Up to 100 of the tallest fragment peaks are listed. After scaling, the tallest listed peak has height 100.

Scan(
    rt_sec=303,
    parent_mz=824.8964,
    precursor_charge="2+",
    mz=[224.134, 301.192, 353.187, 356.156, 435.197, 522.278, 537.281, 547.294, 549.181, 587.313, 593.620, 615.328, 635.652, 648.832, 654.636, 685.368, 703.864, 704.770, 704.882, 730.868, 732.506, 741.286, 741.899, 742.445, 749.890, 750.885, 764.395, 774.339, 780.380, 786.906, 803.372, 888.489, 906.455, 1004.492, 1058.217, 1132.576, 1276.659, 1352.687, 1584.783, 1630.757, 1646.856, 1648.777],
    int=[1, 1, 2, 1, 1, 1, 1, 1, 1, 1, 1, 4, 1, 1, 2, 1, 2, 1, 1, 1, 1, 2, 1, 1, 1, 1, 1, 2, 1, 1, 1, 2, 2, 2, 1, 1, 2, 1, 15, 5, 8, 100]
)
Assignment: [+42.0106]-M[+15.9949]ETPKETAVESSGPK
P(correct): 90%
Chemical formula: C68H113N17O28S
Calculated monoisotopic mass: 1647.7662 Da
Precursor mass error: +7.3 ppm
Intensity explained: 62%
Backbone bonds with an ion: 5 of 14
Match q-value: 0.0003
Observed mass: 1647.778 Da
Interpreted peaks: 1648.777 p; 615.328 y(12) 2+; 774.339 b(6); 1004.492 y(10); 685.368 y(7)-H2O; 301.192 y(3); 1132.576 y(11)

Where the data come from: The digesting enzyme was trypsin.